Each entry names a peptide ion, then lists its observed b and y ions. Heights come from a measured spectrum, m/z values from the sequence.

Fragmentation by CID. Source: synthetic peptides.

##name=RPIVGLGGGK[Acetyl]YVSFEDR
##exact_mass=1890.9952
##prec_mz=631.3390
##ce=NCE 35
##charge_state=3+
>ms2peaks
290.146 [5%] <y2>
318.713 [1%] <b6++>
327.148 [2%] <y5++>
347.224 [1%] <b7++>
367.245 [3%] <b3>
375.735 [1%] <b8++>
376.682 [6%] <y6++>
404.245 [1%] <b9++>
419.188 [11%] <y3>
458.214 [12%] <y7++>
466.314 [5%] <b4>
489.298 [37%] <b10++>
523.335 [3%] <b5>
543.267 [8%] <y8++>
566.257 [22%] <y4>
570.830 [65%] <b11++>
571.777 [6%] <y9++>
600.288 [6%] <y10++>
620.364 [100%] <b12++>
636.419 [2%] <b6>
653.289 [70%] <y5>
663.880 [24%] <b13++>
685.341 [2%] <y12++>
693.441 [3%] <b7>
713.852 [2%] <y13++>
737.414 [11%] <b14++>
750.462 [3%] <b8>
752.357 [39%] <y6>
763.386 [3%] <y14++>
801.936 [12%] <b15++>
807.484 [6%] <b9>
859.449 [23%] <b16++>
868.454 [12%] <y16++>
915.421 [34%] <y7>
977.589 [13%] <b10>
1140.652 [6%] <b11>
1256.591 [1%] <y11>

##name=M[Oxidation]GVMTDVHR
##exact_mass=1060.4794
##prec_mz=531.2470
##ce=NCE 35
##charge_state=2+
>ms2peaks
175.119 [5%] <y1>
205.064 [13%] <b2>
304.133 [45%] <b3>
312.178 [11%] <y2>
379.684 [3%] <y6++>
411.246 [17%] <y3>
429.219 [5%] <y7++>
435.173 [7%] <b4>
457.729 [2%] <y8++>
526.273 [8%] <y4>
627.321 [36%] <y5>
651.248 [6%] <b6>
750.316 [4%] <b7>
758.361 [100%] <y6>
857.430 [8%] <y7>
887.375 [11%] <b8>
914.451 [4%] <y8>

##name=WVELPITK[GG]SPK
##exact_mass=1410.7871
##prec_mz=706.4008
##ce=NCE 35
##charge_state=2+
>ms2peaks
244.166 [4%] <y2>
286.155 [16%] <b2>
331.198 [5%] <y3>
415.198 [27%] <b3>
442.764 [10%] <y7++>
499.306 [2%] <y8++>
528.282 [23%] <b4>
541.306 [3%] <b8++>
563.827 [6%] <y9++>
573.336 [6%] <y4>
584.822 [4%] <b9++>
613.361 [6%] <y10++>
625.334 [4%] <b5>
633.348 [6%] <b10++>
674.383 [20%] <y5>
738.419 [2%] <b6>
787.467 [3%] <y6>
839.466 [2%] <b7>
884.520 [100%] <y7>
997.604 [19%] <y8>
1081.604 [5%] <b8>
1126.647 [33%] <y9>
1168.636 [3%] <b9>
1225.715 [1%] <y10>
1265.689 [3%] <b10>

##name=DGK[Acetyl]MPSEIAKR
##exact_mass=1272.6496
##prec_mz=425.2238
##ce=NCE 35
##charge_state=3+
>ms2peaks
343.161 [21%] <b3>
400.735 [57%] <y7++>
466.255 [100%] <y8++>
474.202 [2%] <b4>
551.308 [12%] <y9++>

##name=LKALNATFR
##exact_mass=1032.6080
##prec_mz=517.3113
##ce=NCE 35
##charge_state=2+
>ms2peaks
175.119 [4%] <y1>
213.657 [2%] <b4++>
242.186 [18%] <b2>
270.679 [2%] <b5++>
322.187 [2%] <y2>
356.721 [8%] <b7++>
396.722 [8%] <y7++>
423.235 [6%] <y3>
426.307 [3%] <b4>
430.255 [100%] <b8++>
460.769 [54%] <y8++>
540.350 [3%] <b5>
608.315 [4%] <y5>
611.388 [9%] <b6>
712.435 [2%] <b7>
792.436 [45%] <y7>
859.504 [20%] <b8>
920.531 [5%] <y8>

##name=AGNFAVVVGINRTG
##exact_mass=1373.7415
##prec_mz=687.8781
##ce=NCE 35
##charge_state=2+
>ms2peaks
333.188 [6%] <y3>
390.177 [3%] <b4>
447.231 [30%] <y4>
461.214 [9%] <b5>
560.315 [45%] <y5>
599.838 [6%] <b12++>
617.337 [100%] <y6>
623.849 [9%] <y12++>
650.362 [9%] <b13++>
652.359 [6%] <y13++>
659.351 [30%] <b7>
716.405 [55%] <y7>
758.420 [39%] <b8>
815.441 [85%] <b9>
914.542 [36%] <y9>
928.525 [21%] <b10>
985.579 [15%] <y10>
1042.568 [6%] <b11>

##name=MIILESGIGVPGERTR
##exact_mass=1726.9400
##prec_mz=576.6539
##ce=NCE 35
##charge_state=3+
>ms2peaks
245.132 [14%] <b2>
358.216 [14%] <b3>
407.730 [4%] <y7++>
436.241 [5%] <y8++>
471.300 [5%] <b4>
492.783 [3%] <y9++>
521.294 [12%] <y10++>
561.310 [2%] <y4>
564.810 [17%] <y11++>
600.343 [3%] <b5>
629.331 [36%] <y12++>
685.873 [60%] <y13++>
687.375 [6%] <b6>
726.898 [10%] <b14++>
742.415 [100%] <y14++>
744.396 [3%] <b7>
798.957 [15%] <y15++>
857.480 [1%] <b8>
914.502 [1%] <b9>
1013.570 [1%] <b10>

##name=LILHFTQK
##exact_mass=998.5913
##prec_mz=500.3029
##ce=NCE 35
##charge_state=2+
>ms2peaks
147.113 [2%] <y1>
227.175 [32%] <b2>
239.163 [1%] <b4++>
275.171 [2%] <y2>
312.697 [1%] <b5++>
330.677 [12%] <y5++>
340.259 [5%] <b3>
376.219 [8%] <y3>
387.219 [90%] <y6++>
427.250 [2%] <b7++>
443.761 [19%] <y7++>
477.318 [18%] <b4>
523.287 [27%] <y4>
624.387 [8%] <b5>
660.346 [48%] <y5>
725.434 [5%] <b6>
773.430 [100%] <y6>
853.493 [11%] <b7>
886.515 [2%] <y7>

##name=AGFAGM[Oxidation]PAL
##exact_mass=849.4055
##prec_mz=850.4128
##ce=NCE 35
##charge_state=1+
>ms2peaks
276.134 [2%] <b3>
300.192 [8%] <y3>
404.193 [3%] <b5>
447.227 [5%] <y4>
504.249 [5%] <y5>
551.228 [100%] <b6>
575.286 [7%] <y6>
648.281 [6%] <b7>
719.318 [45%] <b8>
722.354 [11%] <y7>
779.376 [3%] <y8>

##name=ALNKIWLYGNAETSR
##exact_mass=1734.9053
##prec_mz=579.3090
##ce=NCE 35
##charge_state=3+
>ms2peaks
175.119 [6%] <y1>
185.128 [12%] <b2>
214.137 [2%] <b4++>
246.624 [4%] <y4++>
262.151 [17%] <y2>
270.679 [2%] <b5++>
299.171 [6%] <b3>
339.164 [10%] <y6++>
363.199 [27%] <y3>
367.675 [15%] <y7++>
420.261 [25%] <b7++>
427.266 [13%] <b4>
449.207 [100%] <y8++>
492.241 [60%] <y4>
501.792 [63%] <b8++>
505.749 [48%] <y9++>
530.303 [46%] <b9++>
540.350 [37%] <b5>
563.278 [46%] <y5>
587.324 [12%] <b10++>
598.788 [25%] <y10++>
622.843 [75%] <b11++>
655.330 [12%] <y11++>
677.321 [27%] <y6>
687.364 [35%] <b12++>
719.378 [13%] <y12++>
726.430 [40%] <b6>
734.343 [62%] <y7>
737.888 [25%] <b13++>
776.399 [88%] <y13++>
781.404 [56%] <b14++>
832.941 [6%] <y14++>
839.514 [44%] <b7>
897.406 [44%] <y8>
1002.577 [13%] <b8>
1010.490 [19%] <y9>
1059.599 [10%] <b9>